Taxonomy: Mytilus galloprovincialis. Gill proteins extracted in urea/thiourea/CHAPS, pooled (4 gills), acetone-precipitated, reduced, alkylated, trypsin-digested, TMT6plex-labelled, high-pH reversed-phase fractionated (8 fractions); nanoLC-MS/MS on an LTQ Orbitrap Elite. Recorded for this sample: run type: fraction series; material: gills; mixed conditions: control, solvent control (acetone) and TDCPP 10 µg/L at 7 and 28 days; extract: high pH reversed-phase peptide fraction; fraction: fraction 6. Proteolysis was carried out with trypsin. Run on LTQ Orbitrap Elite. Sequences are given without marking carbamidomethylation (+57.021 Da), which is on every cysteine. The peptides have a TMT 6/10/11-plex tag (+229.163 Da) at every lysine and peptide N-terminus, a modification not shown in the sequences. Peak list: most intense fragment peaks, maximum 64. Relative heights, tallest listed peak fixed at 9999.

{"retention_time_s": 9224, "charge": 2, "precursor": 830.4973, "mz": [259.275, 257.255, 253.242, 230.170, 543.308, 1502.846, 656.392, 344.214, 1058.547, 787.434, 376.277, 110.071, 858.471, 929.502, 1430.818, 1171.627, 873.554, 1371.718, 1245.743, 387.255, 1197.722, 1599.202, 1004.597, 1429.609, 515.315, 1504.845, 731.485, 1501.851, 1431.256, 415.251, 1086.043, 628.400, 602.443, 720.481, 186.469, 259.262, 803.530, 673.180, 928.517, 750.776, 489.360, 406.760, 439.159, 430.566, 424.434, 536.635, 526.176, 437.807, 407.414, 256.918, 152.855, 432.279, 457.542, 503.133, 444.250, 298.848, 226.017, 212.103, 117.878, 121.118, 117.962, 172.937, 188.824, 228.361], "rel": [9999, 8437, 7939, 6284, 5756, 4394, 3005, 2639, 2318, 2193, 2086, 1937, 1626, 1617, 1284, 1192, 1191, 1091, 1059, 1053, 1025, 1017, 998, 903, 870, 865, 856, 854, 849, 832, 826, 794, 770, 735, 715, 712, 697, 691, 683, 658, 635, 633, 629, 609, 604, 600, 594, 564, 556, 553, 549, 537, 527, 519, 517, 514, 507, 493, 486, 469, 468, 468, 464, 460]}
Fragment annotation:
intact tag	230.17
b3	543.31
b4	656.39
b1	344.21
b8	1058.55
b5	787.43
y1	376.28
b6	858.47
b7	929.50
b9	1171.63
y6	873.55
y9	1245.74
a2	387.26
y7	1004.60
a3	515.32
y4	731.49
b2	415.25
a4	628.40
y3	602.44
y2	489.36
Peptide matches:
#1 NAQIMAAELLK, probability 99%
Modifications: only the fixed ones; Molecular formula: C68[13C]8H132N16[15N]2O20S; Theoretical neutral mass: 1658.9795 Da; Precursor mass error: +0.3 ppm; Cleavages seen: 10 of 10; Protein: Serine hydroxymethyltransferase (MGAL_10B048734, A0A8B6GKD8); Residues: 337-347; Protein's organism: Mytilus galloprovincialis; Order not shown by the fragments: none